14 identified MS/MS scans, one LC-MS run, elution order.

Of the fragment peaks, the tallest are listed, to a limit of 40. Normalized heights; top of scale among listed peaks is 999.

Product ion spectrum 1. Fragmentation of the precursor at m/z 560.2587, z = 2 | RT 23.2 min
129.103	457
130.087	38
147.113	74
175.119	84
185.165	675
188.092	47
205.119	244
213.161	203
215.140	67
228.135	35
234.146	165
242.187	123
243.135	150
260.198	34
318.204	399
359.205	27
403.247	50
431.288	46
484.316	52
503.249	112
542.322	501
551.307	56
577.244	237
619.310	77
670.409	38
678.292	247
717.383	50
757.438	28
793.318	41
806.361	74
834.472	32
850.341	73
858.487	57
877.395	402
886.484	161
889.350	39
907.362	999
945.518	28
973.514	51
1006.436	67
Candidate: LVGGDTPC[+58.0055]SGR
Match confidence: fairly high, 90%
Protein match: CD5 antigen-like (Cd5l, Q9QWK4); Residues: 248-258; Measured neutral mass: 1118.503 Da
Labelled peaks: 175.119 y1+; 577.244 y5+; 678.292 y6+; 793.318 y7+; 850.341 y8+; 907.362 y9+; 1006.436 y10+; 213.161 b2+; 889.350 y9-H2O+; 185.165 a2+; 242.187 a3+

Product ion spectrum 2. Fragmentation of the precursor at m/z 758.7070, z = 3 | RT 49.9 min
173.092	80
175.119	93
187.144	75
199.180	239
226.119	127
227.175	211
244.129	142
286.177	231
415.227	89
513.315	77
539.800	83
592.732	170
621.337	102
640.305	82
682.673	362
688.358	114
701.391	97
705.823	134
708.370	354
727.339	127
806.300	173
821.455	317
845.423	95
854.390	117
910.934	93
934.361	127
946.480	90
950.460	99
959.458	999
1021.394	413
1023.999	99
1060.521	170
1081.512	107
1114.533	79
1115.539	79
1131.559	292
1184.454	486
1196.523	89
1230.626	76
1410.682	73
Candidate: IDKPLC[+58.0055]HSEDEKLSFEAVR
Match confidence: fairly high, 90%
Protein match: Stromal interaction molecule 1 (Stim1, P70302); Residues: 51-69; Measured neutral mass: 2273.099 Da
Labelled peaks: 175.119 y1+; 621.337 y5+; 708.370 y6+; 821.455 y7+; 539.800 y9++; 854.390 y14++; 910.934 y15++; 959.458 y16++; 682.673 y17+++; 1081.512 b9+; 1196.523 b10+; 727.339 b12++; 950.460 y16-H2O++

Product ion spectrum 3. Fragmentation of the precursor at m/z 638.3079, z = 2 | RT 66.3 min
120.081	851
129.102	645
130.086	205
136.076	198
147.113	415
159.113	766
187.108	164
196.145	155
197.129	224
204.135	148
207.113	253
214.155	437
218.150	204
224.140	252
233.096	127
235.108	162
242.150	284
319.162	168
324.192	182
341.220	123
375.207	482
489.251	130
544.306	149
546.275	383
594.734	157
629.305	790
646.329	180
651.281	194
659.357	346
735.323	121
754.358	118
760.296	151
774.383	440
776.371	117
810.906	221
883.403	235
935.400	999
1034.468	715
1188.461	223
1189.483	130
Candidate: QLVC[+58.0055]DLGNPMK
Match confidence: fairly high, 90%
Protein match: Integrin alpha-5 (Itga5, P11688); Residues: 731-741; Measured neutral mass: 1274.601 Da
Labelled peaks: 147.113 y1+; 375.207 y3+; 489.251 y4+; 546.275 y5+; 659.357 y6+; 774.383 y7+; 935.400 y8+; 1034.468 y9+; 242.150 b2+; 341.220 b3+; 129.102 y1-H2O+; 130.086 y1-NH3+; 224.140 b2-H2O+; 324.192 b3-NH3+; 883.403 b8-H2O+; 214.155 a2+; 629.305 precursor-H2O++

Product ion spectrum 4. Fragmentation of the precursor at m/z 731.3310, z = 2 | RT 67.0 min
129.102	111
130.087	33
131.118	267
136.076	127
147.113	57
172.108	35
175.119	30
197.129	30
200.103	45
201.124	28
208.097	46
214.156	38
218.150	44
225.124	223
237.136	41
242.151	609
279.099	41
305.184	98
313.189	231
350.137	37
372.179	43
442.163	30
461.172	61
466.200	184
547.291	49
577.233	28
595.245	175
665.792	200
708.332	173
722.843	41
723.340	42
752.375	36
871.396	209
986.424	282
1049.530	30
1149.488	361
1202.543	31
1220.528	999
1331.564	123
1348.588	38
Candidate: IQAYDYLEC[+58.0055]SAK
Match confidence: fairly high, 90%
Protein match: Rho-related GTP-binding protein RhoB (Rhob, P62746); Residues: 151-162; Measured neutral mass: 1460.647 Da
Labelled peaks: 147.113 y1+; 218.150 y2+; 305.184 y3+; 466.200 y4+; 595.245 y5+; 708.332 y6+; 871.396 y7+; 986.424 y8+; 1149.488 y9+; 1220.528 y10+; 1348.588 y11+; 242.151 b2+; 313.189 b3+; 129.102 y1-H2O+; 130.087 y1-NH3+; 201.124 y2-NH3+; 577.233 y5-H2O+; 1331.564 y11-NH3+; 665.792 y11-H2O++; 225.124 b2-NH3+; 214.156 a2+; 172.108 int(QA-CO); 200.103 int(QA); 279.099 int(YD); 350.137 int(AYD); 442.163 int(YDY); 136.076 imm Y

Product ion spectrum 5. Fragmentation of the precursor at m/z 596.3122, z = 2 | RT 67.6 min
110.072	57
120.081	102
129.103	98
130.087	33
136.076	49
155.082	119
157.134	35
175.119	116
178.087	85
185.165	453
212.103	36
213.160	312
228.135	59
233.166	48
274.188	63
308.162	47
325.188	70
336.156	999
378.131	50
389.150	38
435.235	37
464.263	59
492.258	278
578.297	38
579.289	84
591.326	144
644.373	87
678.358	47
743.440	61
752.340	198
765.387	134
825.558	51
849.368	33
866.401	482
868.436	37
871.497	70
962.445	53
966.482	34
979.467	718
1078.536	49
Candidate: LVLNC[+58.0055]VGPYR
Match confidence: fairly high, 90%
Protein match: Saccharopine dehydrogenase-like oxidoreductase (Sccpdh, Q8R127); Residues: 94-103; Measured neutral mass: 1190.610 Da
Labelled peaks: 175.119 y1+; 435.235 y3+; 492.258 y4+; 591.326 y5+; 752.340 y6+; 979.467 y8+; 1078.536 y9+; 213.160 b2+; 962.445 y8-NH3+; 185.165 a2+; 155.082 int(GP); 228.135 int(LN); 389.150 int(LNC[+58.0055]); 136.076 imm Y

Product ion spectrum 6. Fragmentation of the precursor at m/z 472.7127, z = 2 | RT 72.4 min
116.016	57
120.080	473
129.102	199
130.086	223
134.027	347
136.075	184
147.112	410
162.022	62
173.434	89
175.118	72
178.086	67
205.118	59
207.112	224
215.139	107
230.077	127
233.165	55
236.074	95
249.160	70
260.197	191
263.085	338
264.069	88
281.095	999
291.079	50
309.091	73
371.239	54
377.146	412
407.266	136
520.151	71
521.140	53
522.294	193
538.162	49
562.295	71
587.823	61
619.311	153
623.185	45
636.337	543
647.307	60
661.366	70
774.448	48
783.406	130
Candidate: C[+58.0055]FNDFIK
Match confidence: fairly high, 90%
Protein match: Large neutral amino acids transporter small subunit 2 (Slc7a8, Q9QXW9); Residues: 474-480; Measured neutral mass: 943.411 Da
Labelled peaks: 147.112 y1+; 260.197 y2+; 407.266 y3+; 522.294 y4+; 636.337 y5+; 783.406 y6+; 309.091 b2+; 538.162 b4+; 129.102 y1-H2O+; 130.086 y1-NH3+; 619.311 y5-NH3+; 291.079 b2-H2O+; 520.151 b4-H2O+; 521.140 b4-NH3+; 134.027 a1+; 281.095 a2+; 230.077 int(ND); 377.146 int(FND); 120.080 imm F

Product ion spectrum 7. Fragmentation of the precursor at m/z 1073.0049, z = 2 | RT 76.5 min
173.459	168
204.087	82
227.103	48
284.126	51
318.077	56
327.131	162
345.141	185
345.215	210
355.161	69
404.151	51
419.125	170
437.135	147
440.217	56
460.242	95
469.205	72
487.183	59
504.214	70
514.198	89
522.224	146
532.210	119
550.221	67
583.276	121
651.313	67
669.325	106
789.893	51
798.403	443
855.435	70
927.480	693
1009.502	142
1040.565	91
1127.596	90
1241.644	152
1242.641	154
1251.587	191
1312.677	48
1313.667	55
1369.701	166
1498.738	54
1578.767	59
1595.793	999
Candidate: SSC[+58.0055]TLPEGANSLPQEIDPTK
Match confidence: fairly high, 90%
Protein match: Transmembrane 9 superfamily member 4 (Tm9sf4, Q8BH24); Residues: 226-245; Measured neutral mass: 2143.995 Da
Labelled peaks: 345.215 y3+; 460.242 y4+; 927.480 y8+; 1040.565 y9+; 1127.596 y10+; 1241.644 y11+; 1312.677 y12+; 1369.701 y13+; 1498.738 y14+; 1595.793 y15+; 798.403 y15++; 437.135 b4+; 550.221 b5+; 1578.767 y15-NH3+; 789.893 y15-NH3++; 318.077 b3-H2O+; 419.125 b4-H2O+; 532.210 b5-H2O+; 522.224 a5+; 227.103 int(PE); 284.126 int(PEG); 355.161 int(PQE); 469.205 int(PEGAN); 583.276 int(PQEID); 1242.641 y11+ isotope; 1313.667 y12+ isotope

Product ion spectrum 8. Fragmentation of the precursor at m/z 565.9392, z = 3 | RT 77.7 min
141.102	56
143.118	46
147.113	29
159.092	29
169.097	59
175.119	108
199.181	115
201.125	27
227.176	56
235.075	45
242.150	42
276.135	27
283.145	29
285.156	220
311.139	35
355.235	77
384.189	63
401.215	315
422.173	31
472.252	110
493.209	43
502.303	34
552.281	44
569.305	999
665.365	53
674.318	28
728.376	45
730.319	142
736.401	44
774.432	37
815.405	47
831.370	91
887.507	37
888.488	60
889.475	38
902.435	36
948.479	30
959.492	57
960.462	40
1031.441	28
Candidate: LLQFYAETC[+58.0055]PAPER
Match confidence: fairly high, 90%
Protein match: Unconventional myosin-Ic (Myo1c, Q9WTI7); Residues: 153-166; Measured neutral mass: 1694.796 Da
Labelled peaks: 175.119 y1+; 401.215 y3+; 472.252 y4+; 569.305 y5+; 285.156 y5++; 730.319 y6+; 831.370 y7+; 1031.441 y9+; 227.176 b2+; 355.235 b3+; 502.303 b4+; 665.365 b5+; 736.401 b6+; 384.189 y3-NH3+; 552.281 y5-NH3+; 948.479 b8-H2O+; 199.181 a2+; 141.102 int(PA-CO); 169.097 int(PA); 242.150 int(LQ); 276.135 int(QF); 283.145 int(FY-CO); 311.139 int(FY)

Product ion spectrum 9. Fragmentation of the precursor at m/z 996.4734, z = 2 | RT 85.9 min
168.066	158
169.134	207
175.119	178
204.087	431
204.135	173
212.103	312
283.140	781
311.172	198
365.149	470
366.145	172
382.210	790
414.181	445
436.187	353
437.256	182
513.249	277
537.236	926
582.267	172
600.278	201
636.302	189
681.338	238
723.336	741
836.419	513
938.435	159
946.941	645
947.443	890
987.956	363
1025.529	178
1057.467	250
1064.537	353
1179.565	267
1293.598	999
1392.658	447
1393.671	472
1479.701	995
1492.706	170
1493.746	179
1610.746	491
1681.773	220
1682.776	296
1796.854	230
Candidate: VPNAMSVNDEVLSVTAC[+58.0055]GK
Match confidence: fairly high, 90%
Protein match: Murinoglobulin-1 (Mug1, P28665); Residues: 235-253; Measured neutral mass: 1990.932 Da
Labelled peaks: 204.135 y2+; 365.149 y3+; 436.187 y4+; 537.236 y5+; 636.302 y6+; 723.336 y7+; 836.419 y8+; 1064.537 y10+; 1179.565 y11+; 1293.598 y12+; 1392.658 y13+; 1479.701 y14+; 1610.746 y15+; 1681.773 y16+; 946.941 y18++; 311.172 b3+; 382.210 b4+; 513.249 b5+; 600.278 b6+; 1057.467 b10+; 938.435 y18-NH3++; 582.267 b6-H2O+; 681.338 b7-H2O+; 169.134 a2+; 987.956 precursor-NH3++; 212.103 int(PN); 283.140 int(PNA); 414.181 int(PNAM); 366.145 y3+ isotope; 947.443 y18++ isotope; 1393.671 y13+ isotope; 1682.776 y16+ isotope

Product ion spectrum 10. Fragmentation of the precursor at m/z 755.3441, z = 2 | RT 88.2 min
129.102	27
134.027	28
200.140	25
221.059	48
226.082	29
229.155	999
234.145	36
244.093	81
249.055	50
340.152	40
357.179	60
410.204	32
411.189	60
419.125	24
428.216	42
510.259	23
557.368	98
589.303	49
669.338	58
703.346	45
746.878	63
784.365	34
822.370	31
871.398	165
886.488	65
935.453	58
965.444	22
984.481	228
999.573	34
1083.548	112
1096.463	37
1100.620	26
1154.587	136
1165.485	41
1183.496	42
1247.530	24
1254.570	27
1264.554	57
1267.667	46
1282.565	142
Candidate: SC[+58.0055]C[+58.0055]TLDDVPLISK
Match confidence: fairly high, 90%
Protein match: Transmembrane protein 150A (Tmem150a, Q91WN2); Residues: 56-68; Measured neutral mass: 1508.674 Da
Labelled peaks: 234.145 y2+; 557.368 y5+; 886.488 y8+; 999.573 y9+; 1100.620 y10+; 249.055 b2+; 129.102 y1-H2O+; 221.059 a2+
Probable co-eluting peptide: QDIAVISDSYFPR [z=2] - 244.093 b2+; 357.179 b3+; 428.216 b4+; 669.338 y5+; 784.365 y6+; 871.398 y7+; 984.481 y8+; 1083.548 y9+; 1154.587 y10+; 1267.667 y11+

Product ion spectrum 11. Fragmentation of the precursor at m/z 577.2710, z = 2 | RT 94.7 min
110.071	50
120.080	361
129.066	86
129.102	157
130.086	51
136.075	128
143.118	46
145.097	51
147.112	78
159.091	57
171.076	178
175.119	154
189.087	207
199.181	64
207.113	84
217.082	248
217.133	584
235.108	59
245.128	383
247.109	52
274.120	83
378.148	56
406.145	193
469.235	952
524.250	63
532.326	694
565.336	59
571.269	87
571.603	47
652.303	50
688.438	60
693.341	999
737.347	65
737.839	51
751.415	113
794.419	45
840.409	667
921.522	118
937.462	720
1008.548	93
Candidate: TDPFC[+58.0055]PIFR
Match confidence: fairly high, 90%
Protein match: P2X purinoceptor 4 (P2rx4, Q9JJX6); Residues: 223-231; Measured neutral mass: 1152.527 Da
Labelled peaks: 175.119 y1+; 532.326 y4+; 693.341 y5+; 840.409 y6+; 937.462 y7+; 469.235 y7++; 217.082 b2+; 189.087 a2+; 217.133 int(PF-CO); 245.128 int(PF); 406.145 int(PFC[+58.0055]); 120.080 imm F

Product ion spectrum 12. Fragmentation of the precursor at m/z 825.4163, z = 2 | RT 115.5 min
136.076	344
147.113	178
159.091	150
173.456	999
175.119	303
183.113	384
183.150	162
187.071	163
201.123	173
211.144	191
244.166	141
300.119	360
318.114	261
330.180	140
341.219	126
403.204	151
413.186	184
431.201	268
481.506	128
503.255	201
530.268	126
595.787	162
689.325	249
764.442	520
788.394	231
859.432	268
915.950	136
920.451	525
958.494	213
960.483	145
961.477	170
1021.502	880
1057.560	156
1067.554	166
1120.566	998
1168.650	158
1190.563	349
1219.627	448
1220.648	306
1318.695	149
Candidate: EGMLVVTGVDLLC[+58.0055]SR
Match confidence: fairly high, 90%
Protein match: Protein-glutamine gamma-glutamyltransferase K (Tgm1, Q9JLF6); Residues: 106-120; Measured neutral mass: 1648.818 Da
Labelled peaks: 175.119 y1+; 920.451 y8+; 1021.502 y9+; 1120.566 y10+; 1219.627 y11+; 187.071 b2+; 318.114 b3+; 431.201 b4+; 530.268 b5+; 413.186 b4-H2O+; 403.204 a4+; 1220.648 y11+ isotope

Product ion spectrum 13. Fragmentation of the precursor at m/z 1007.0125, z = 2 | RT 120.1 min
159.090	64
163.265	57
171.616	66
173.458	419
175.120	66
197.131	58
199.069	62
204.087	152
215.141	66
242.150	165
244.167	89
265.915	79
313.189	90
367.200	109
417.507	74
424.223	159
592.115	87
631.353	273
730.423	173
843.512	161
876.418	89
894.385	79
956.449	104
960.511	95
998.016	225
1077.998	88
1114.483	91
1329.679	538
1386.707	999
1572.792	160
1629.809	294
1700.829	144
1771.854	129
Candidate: QLAAGWGPC[+58.0055]EVLVSNALAR
Match confidence: fairly high, 90%
Protein match: Lysosomal alpha-mannosidase (Man2b1, O09159); Residues: 464-482; Measured neutral mass: 2012.010 Da
Labelled peaks: 175.120 y1+; 631.353 y6+; 730.423 y7+; 843.512 y8+; 1329.679 y12+; 1386.707 y13+; 1572.792 y14+; 1629.809 y15+; 1700.829 y16+; 1771.854 y17+; 242.150 b2+; 313.189 b3+; 367.200 b4-NH3+; 424.223 b5-NH3+; 998.016 precursor-H2O++; 159.090 imm W

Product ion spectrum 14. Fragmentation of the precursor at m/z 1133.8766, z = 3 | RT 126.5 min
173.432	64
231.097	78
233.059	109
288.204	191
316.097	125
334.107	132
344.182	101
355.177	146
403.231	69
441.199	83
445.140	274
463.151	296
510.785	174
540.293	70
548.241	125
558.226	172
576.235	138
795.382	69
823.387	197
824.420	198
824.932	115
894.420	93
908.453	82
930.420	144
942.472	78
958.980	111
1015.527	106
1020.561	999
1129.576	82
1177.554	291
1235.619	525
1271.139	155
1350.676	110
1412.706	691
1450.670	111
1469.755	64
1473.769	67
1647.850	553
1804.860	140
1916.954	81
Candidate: C[+58.0055]ATELPWAPDLDLGPDPSLSQDPGAAALHDLR
Match confidence: fairly high, 90%
Protein match: Prolyl 3-hydroxylase 1 (P3h1, Q3V1T4); Residues: 80-111; Measured neutral mass: 3398.608 Da
Labelled peaks: 288.204 y2+; 403.231 y3+; 540.293 y4+; 1020.561 y10+; 510.785 y10++; 1350.676 y13+; 1647.850 y16+; 824.420 y16++; 1916.954 y19+; 958.980 y19++; 1015.527 y20++; 1129.576 y22++; 1235.619 y24++; 1271.139 y25++; 1412.706 y27++; 233.059 b2+; 334.107 b3+; 463.151 b4+; 576.235 b5+; 316.097 b3-H2O+; 445.140 b4-H2O+; 558.226 b5-H2O+; 548.241 a5+; 231.097 int(TE); 344.182 int(TEL); 355.177 int(PWA); 441.199 int(PDLD); 824.932 y16++ isotope

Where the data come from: The material is from Mus musculus. Experimental condition: material: placental extracellular vesicles; time: embryonic day 10.5; extract: size exclusion chromatography EVs, gel band. Peptides were produced with trypsin as the protease. The peptides were measured on Orbitrap Fusion.